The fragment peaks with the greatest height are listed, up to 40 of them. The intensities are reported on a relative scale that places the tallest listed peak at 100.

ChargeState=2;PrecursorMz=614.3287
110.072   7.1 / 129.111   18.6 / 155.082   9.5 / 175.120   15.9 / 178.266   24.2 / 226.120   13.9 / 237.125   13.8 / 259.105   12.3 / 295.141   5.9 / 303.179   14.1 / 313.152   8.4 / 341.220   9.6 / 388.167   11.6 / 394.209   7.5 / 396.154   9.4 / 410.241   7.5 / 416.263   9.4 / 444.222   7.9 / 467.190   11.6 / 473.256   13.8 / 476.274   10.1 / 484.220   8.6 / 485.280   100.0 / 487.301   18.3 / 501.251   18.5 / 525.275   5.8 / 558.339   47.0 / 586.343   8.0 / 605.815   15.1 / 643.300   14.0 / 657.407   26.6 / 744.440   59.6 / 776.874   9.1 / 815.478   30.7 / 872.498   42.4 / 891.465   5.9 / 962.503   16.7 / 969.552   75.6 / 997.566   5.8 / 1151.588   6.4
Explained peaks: y(1) = 175.12, y(3) = 303.18, y(4) = 416.26, y(5) = 487.30, y(6) = 558.34, y(7) = 657.41, y(8) = 744.44, y(9) = 815.48, y(10) = 872.50, y(11) = 969.55, y(11)++ = 485.28, b(3) = 259.11, b(6) = 484.22, y(11)-H2O++ = 476.27, b(5)-NH3 = 396.15, b(6)-NH3 = 467.19, precursor-NH3++ = 605.82, internal PG = 155.08, internal PGA = 226.12, internal PGAS = 313.15
Hits: {"SGNPGASVAAIGAR": 0.99}
Molecular formula: C50H86N18O18 | Calculated monoisotopic mass: 1226.6367 Da | Share of listed intensity explained: 71% | Backbone bonds with an ion: 10 of 13 | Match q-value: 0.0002 | Protein: Aminoglycoside N(3)-acetyltransferase (aacC1, Q2KB92) | Measured neutral mass: 1226.643 Da

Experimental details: The sample was sourced from Rhizobium etli CFN 42. Recorded for this sample: strain: CFN42; material: bacteroids from root nodules; setting: symbiosis with Phaseolus vulgaris; time: 18 days post-inoculation. Proteins were subjected to digestion with trypsin. Instrument and fragmentation method: LTQ, HCD.